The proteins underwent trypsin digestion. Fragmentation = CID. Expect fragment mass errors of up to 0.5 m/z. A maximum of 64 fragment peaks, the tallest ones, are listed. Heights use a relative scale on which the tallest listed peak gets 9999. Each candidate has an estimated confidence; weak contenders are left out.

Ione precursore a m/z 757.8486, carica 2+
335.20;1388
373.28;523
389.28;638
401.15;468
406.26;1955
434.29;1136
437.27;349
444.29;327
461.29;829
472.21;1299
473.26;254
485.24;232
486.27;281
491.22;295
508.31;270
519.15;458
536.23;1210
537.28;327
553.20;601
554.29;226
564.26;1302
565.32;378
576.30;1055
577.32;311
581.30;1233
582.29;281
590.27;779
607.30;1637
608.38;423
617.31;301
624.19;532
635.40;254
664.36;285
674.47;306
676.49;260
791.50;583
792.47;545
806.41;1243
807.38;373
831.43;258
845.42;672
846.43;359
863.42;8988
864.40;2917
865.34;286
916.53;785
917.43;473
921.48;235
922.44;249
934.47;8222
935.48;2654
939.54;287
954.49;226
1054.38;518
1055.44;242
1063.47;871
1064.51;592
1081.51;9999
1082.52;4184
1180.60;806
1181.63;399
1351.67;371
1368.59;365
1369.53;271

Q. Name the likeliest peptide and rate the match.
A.
- YGNVFAGTEDWQK (confidence 99%)

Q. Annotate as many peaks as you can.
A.
461.29 y3
576.30 y4
806.41 y6
863.42 y7
934.47 y8
1081.51 y9
1180.60 y10
676.49 y12(2+)
335.20 b3
434.29 b4
581.30 b5
939.54 b9
1054.38 b10
1368.59 b12
444.29 y3-17
845.42 y7-18
916.53 y8-18
1063.47 y9-18
564.26 b5-17
635.40 b6-17
921.48 b9-18
922.44 b9-17
406.26 a4
565.32 b5-17 iso1
577.32 y4 iso1
582.29 b5 iso1
807.38 y6 iso1
864.40 y7 iso1
935.48 y8 iso1
1055.44 b10 iso1
1082.52 y9 iso1
1181.63 y10 iso1
1369.53 b12 iso1